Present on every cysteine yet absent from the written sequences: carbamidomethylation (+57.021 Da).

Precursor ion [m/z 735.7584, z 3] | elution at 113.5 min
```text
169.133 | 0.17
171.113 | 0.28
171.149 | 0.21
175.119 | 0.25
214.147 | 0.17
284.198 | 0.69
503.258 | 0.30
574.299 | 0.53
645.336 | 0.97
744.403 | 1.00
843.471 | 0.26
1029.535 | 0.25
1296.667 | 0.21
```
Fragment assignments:
* 175.12 = y1
* 503.26 = y4
* 574.30 = y5
* 645.34 = y6
* 744.40 = y7
* 843.47 = y8
* 1029.54 = y10
* 171.11 = b2
* 284.20 = b3
Proposed sequence: GLLIGVALTAPVAGEVVAAAQER (0.90)
Mods: none | Monoisotopic mass: 2204.2529 Da | Error: +0.2 ppm | Explained intensity: 86% | Bond coverage: 9 of 22 | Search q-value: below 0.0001 | Measured neutral mass: 2204.253 Da | Residues whose order the peaks leave open: G1-L2, I4-A13, G14-E15, A20-E22

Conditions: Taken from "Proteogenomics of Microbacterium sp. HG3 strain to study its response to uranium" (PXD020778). This one is from Microbacterium sp. Conditions of this sample: strain: HG3. Digestion enzyme: trypsin. For these measurements the instrument was Q Exactive HF.